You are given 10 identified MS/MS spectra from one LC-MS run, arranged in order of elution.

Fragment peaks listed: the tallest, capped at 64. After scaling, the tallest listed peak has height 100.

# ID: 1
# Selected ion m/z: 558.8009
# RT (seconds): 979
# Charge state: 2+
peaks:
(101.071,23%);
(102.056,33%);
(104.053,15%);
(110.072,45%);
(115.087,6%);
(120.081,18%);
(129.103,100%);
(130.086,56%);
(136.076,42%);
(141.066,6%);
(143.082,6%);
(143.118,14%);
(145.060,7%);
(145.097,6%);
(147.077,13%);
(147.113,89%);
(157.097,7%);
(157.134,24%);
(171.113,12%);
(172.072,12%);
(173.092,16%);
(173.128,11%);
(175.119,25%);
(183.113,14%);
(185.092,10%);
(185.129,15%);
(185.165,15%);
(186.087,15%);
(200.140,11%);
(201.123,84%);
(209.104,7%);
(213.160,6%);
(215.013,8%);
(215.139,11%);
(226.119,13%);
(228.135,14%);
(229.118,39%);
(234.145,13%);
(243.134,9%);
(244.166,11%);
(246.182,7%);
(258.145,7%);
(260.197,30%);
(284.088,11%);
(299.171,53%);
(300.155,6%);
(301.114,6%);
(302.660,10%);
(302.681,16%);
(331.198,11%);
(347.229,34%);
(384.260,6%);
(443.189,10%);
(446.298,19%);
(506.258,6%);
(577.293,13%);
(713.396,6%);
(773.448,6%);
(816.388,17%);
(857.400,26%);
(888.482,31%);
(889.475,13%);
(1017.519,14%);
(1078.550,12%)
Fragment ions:
  102.056 immonium E
  129.103 y1-18
  130.086 y1-17
  147.113 y1
  201.123 a2
  229.118 b2
  246.182 y2
  347.229 y3
  443.189 internal-DNNV
  446.298 y4
  773.448 y7
  888.482 y8
  1017.519 y9
Assignment: VEDNNVVTVK, confident, 99%
Modified residues: none

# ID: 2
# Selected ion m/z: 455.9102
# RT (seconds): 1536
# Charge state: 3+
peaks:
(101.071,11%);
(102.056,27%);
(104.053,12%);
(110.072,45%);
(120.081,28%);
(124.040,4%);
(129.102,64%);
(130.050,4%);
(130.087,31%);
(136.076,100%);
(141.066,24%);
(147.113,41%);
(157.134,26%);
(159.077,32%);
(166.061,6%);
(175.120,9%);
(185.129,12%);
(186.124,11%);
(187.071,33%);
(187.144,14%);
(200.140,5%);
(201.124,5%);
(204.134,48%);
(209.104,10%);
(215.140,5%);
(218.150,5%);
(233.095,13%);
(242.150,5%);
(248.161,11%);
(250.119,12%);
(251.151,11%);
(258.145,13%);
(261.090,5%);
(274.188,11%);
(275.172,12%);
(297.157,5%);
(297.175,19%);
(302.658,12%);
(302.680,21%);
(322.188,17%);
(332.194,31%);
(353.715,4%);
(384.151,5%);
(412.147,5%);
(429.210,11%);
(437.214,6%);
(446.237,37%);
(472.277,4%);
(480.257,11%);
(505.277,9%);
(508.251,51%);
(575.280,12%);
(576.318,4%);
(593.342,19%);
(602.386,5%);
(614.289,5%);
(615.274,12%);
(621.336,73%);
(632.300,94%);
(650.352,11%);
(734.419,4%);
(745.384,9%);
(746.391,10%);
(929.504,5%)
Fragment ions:
  102.056 immonium E
  110.072 immonium H
  129.102 y1-18
  130.087 y1-17
  147.113 y1
  157.134 internal-AL-28
  159.077 a2
  185.129 internal-AL
  186.124 y2-18
  187.071 b2
  204.134 y2
  209.104 internal-HA
  251.151 internal-IH
  258.145 y3-17
  275.172 y3
  322.188 internal-IHA
  332.194 y4
  429.210 y5-17
  437.214 b4
  446.237 y5
  480.257 a5
  508.251 b5
  575.280 y6
  593.342 a6
  614.289 y7-18
  615.274 y7-17
  621.336 b6
  632.300 y7
  734.419 b7
  745.384 y8
  929.504 y10
Assignment: GEIHALLGENGAGK, confident, 99%
Modified residues: none

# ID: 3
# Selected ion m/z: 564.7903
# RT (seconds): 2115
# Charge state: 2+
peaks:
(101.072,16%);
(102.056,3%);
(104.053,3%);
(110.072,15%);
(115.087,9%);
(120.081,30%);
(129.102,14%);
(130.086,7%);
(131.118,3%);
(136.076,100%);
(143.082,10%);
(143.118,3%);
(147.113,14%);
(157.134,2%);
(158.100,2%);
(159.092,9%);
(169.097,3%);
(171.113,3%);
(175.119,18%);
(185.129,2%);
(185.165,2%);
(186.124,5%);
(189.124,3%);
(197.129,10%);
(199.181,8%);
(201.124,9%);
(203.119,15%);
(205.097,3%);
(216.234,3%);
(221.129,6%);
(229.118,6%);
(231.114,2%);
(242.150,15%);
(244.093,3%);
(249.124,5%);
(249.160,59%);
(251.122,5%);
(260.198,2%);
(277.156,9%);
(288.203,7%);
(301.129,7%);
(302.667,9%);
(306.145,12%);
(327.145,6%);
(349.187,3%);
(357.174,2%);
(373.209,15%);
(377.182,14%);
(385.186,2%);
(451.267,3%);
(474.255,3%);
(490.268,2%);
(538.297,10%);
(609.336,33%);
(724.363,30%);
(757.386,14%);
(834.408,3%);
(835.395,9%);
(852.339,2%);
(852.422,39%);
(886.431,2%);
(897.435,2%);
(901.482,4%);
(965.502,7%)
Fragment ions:
  101.072 immonium Q
  136.076 immonium Y
  175.119 y1
  242.150 internal-LQ
  244.093 internal-QD
  249.160 a2
  277.156 b2
  288.203 y2
  357.174 internal-LQD
  451.267 y3
  474.255 y8-18^2
  538.297 y4
  609.336 y5
  724.363 y6
  834.408 y7-18
  835.395 y7-17
  852.422 y7
  965.502 y8
Assignment: YLQDASYLR, confident, 99%
Modified residues: none

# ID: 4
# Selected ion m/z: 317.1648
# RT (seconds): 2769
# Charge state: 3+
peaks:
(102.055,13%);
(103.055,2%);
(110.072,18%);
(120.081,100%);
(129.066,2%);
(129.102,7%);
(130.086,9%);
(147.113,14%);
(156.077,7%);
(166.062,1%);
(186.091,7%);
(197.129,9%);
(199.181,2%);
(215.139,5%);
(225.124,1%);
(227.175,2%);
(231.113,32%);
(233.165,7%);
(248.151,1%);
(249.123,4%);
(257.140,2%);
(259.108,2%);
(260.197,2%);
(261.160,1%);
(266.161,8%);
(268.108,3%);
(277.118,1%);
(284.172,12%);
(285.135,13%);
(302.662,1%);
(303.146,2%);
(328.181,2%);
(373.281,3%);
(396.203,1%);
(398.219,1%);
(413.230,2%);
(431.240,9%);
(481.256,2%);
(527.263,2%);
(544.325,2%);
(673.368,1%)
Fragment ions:
  102.055 a1
  110.072 immonium H
  120.081 immonium F
  129.102 y1-18
  130.086 y1-17
  147.113 y1
  233.165 internal-LF-28
  249.123 a2
  257.140 internal-FH-28
  259.108 b2-18
  261.160 internal-LF
  266.161 y2-18
  277.118 b2
  284.172 y2
  285.135 internal-FH
  328.181 y5-18^2
  398.219 internal-LFH
  413.230 y3-18
  431.240 y3
  527.263 internal-ELFH
  544.325 y4
  673.368 y5
Assignment: EFELFHK, confident, 99%
Modified residues: none

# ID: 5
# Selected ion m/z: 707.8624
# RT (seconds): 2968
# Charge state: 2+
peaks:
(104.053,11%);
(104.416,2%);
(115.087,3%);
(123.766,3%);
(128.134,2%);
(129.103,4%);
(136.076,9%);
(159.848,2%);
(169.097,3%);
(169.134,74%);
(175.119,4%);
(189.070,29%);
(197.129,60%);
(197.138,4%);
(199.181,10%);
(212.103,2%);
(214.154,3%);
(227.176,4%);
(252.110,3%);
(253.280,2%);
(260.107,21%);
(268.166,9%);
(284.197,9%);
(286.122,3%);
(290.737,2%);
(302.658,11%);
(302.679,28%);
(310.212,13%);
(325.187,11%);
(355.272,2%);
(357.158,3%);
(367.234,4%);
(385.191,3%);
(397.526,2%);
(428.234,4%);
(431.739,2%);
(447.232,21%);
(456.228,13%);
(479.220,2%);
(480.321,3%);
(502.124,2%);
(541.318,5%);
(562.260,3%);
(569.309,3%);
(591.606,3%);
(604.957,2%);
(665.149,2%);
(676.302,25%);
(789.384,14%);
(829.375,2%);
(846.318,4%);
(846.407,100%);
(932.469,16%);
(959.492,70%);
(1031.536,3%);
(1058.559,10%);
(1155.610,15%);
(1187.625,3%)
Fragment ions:
  104.053 immonium M
  169.097 internal-AP
  169.134 internal-PV-28
  175.119 y1
  189.070 b2
  197.129 internal-PV
  260.107 b3
  268.166 internal-APV
  284.197 internal-IGL
  310.212 internal-PVI
  325.187 internal-GAPV
  357.158 b4
  367.234 internal-PVIG
  428.234 a5
  447.232 y5
  456.228 b5
  480.321 internal-PVIGL
  541.318 a6
  562.260 y6
  569.309 b6
  676.302 y7
  789.384 y8
  829.375 y9-17
  846.407 y9
  959.492 y10
  1058.559 y11
  1155.610 y12
Assignment: MGAPVIGLNDSGGAR, confident, 99%
Modified residues: none

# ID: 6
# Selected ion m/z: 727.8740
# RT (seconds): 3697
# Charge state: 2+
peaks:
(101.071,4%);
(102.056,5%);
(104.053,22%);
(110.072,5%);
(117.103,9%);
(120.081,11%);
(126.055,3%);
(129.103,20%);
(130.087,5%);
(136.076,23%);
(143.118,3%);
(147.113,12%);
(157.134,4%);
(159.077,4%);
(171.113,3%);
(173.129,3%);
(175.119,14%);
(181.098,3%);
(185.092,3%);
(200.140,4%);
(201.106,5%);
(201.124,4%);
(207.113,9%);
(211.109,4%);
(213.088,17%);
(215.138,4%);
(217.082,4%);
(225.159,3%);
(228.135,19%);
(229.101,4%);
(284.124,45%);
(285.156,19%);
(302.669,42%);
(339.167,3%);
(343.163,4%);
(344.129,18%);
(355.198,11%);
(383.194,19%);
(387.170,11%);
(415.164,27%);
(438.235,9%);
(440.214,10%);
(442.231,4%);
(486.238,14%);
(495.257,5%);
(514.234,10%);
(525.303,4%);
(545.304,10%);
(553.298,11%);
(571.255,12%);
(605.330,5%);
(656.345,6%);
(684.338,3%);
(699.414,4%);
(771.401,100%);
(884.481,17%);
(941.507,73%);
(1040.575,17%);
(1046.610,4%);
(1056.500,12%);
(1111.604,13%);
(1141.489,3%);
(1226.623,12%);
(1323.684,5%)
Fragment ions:
  101.071 immonium Q
  102.056 immonium E
  104.053 immonium M
  143.118 internal-AV-28
  171.113 internal-AV
  175.119 y1
  185.092 internal-PD-28
  201.106 a2
  213.088 internal-PD
  228.135 internal-AVG
  229.101 b2
  284.124 internal-PDA
  343.163 internal-DAVG
  344.129 b3
  383.194 internal-PDAV
  387.170 a4
  415.164 b4
  440.214 internal-PDAVG
  486.238 a5
  514.234 b5
  545.304 y4
  553.298 internal-PDAVGI
  571.255 b6
  656.345 a7
  684.338 b7
  771.401 y6
  884.481 y7
  941.507 y8
  1040.575 y9
  1111.604 y10
  1323.684 y12
Assignment: MPDAVGIPEEQLR, confident, 99%
Modified residues: none

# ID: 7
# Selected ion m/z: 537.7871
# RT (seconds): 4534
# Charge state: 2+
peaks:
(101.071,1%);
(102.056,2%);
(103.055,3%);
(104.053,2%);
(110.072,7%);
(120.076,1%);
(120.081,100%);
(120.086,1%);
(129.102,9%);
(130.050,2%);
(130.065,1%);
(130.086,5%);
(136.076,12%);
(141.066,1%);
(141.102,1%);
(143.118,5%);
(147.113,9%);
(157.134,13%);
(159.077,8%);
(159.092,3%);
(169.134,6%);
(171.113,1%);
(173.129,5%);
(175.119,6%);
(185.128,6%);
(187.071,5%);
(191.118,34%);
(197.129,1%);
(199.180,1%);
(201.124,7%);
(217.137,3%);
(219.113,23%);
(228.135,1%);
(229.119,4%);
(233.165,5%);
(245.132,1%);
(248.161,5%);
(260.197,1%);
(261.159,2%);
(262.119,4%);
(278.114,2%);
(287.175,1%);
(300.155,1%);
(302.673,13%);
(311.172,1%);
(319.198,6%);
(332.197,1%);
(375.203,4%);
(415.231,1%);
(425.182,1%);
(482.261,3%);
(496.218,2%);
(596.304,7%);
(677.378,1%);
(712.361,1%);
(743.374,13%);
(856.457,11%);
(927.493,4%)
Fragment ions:
  120.081 immonium F
  129.102 y1-18
  130.086 y1-17
  136.076 immonium Y
  147.113 y1
  157.134 internal-AI-28
  185.128 internal-AI
  191.118 a2
  219.113 b2
  233.165 internal-IF-28
  248.161 y2
  261.159 internal-IF
  262.119 internal-FN
  278.114 internal-NY
  319.198 y3
  332.197 b3
  375.203 internal-IFN
  425.182 internal-FNY
  482.261 y4
  496.218 internal-FNYA
  596.304 y5
  743.374 y6
  856.457 y7
  927.493 y8
Assignment: FAIFNYATK, confident, 99%
Modified residues: none

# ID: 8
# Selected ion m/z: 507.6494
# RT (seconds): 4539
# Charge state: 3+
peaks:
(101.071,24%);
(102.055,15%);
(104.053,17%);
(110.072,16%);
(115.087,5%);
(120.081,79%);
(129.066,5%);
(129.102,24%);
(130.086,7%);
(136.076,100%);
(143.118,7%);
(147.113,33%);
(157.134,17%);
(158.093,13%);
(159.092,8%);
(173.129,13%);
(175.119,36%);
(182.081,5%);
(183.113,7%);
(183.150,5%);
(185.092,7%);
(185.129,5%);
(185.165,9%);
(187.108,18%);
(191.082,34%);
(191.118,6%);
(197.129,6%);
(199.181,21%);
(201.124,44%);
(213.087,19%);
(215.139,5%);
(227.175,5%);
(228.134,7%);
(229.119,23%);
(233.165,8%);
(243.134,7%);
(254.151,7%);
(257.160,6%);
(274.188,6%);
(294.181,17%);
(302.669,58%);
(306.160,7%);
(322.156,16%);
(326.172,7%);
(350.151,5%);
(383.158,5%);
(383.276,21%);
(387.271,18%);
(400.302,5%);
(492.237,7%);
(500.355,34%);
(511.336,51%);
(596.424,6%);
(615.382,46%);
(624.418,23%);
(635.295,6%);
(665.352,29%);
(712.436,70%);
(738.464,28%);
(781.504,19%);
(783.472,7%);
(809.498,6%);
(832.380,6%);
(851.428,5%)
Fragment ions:
  101.071 immonium Q
  158.093 y1-17
  175.119 y1
  257.160 y2-17
  274.188 y2
  326.172 internal-PDI
  383.276 b3
  387.271 y3
  500.355 y4
  511.336 b4
  596.424 a5
  615.382 y5
  624.418 b5
  712.436 y6
  738.464 b6
  781.504 a7
  783.472 y7
  809.498 b7
Assignment: RLIQLNAPDIIVR, confident, 99%
Modified residues: none

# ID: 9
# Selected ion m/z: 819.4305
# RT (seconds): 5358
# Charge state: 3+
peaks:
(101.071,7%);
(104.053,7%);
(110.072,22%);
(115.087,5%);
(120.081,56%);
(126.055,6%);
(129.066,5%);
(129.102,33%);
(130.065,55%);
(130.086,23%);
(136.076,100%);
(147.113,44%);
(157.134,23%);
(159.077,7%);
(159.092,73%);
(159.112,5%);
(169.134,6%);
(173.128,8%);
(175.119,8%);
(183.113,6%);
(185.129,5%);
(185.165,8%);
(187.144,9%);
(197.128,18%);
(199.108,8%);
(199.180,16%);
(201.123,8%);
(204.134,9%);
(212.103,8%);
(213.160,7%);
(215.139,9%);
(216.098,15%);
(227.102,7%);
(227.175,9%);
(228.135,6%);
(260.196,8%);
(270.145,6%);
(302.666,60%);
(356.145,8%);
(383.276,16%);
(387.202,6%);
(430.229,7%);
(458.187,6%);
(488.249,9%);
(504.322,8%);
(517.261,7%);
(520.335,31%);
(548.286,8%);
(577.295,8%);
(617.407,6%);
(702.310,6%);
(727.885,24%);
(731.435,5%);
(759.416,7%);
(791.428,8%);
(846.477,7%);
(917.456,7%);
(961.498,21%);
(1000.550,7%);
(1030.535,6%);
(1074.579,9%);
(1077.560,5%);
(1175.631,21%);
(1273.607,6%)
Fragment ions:
  104.053 immonium M
  110.072 immonium H
  129.102 y1-18
  130.086 y1-17
  136.076 immonium Y
  147.113 y1
  159.092 immonium W
  187.144 y3^2
  197.128 internal-TL-18
  199.180 a2
  212.103 internal-PN
  215.139 internal-TL
  227.175 b2
  260.196 y2
  383.276 b3
  458.187 internal-LDND
  488.249 internal-SWTL
  504.322 y4
  520.335 b4
  548.286 b9^2
  617.407 y5
  731.435 b6
  846.477 y7
  961.498 y8
  1074.579 y9
  1077.560 b9-18
  1175.631 y10
Assignment: IIRHPNYNSWTLDNDIMLIK, confident, 99%
Modified residues: none

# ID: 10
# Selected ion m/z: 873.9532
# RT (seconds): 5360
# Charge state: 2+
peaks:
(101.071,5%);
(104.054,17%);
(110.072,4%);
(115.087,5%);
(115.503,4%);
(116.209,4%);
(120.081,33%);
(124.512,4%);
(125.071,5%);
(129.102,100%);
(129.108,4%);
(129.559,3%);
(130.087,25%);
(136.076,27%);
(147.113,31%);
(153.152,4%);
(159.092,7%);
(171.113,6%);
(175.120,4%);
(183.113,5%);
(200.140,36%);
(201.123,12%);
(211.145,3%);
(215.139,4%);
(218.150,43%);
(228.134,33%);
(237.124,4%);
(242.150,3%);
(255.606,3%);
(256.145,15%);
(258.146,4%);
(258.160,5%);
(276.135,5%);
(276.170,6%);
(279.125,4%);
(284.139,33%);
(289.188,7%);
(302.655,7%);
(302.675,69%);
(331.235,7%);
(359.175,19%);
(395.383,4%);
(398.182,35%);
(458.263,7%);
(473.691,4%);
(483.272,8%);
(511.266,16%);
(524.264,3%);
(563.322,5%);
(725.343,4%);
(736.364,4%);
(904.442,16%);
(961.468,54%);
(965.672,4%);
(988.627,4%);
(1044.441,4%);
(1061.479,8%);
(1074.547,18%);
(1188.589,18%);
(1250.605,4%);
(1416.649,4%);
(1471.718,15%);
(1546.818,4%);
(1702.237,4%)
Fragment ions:
  104.054 immonium M
  120.081 immonium F
  129.102 y1-18
  130.087 y1-17
  147.113 y1
  159.092 immonium W
  200.140 y2-18
  201.123 y2-17
  218.150 y2
  258.160 b2-18
  276.170 b2
  331.235 y3
  398.182 internal-PWN
  511.266 internal-PWNI
  563.322 y5
  736.364 y13^2
  904.442 y8
  961.468 y9
  1074.547 y10
  1188.589 y11
  1416.649 b12
  1471.718 y13
Assignment: KFPWNIGPDEMTIAK, confident, 99%
Modified residues: none

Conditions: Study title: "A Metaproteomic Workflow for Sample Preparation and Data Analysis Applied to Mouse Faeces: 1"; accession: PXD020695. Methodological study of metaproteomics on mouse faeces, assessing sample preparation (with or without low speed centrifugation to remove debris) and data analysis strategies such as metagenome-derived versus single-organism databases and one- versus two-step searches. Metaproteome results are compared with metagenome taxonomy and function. Conditions of this sample: organism: mouse gut metagenome; material: faeces. Proteins were digested with trypsin. Instrument used: Q Exactive HF. Fragmentation used: HCD.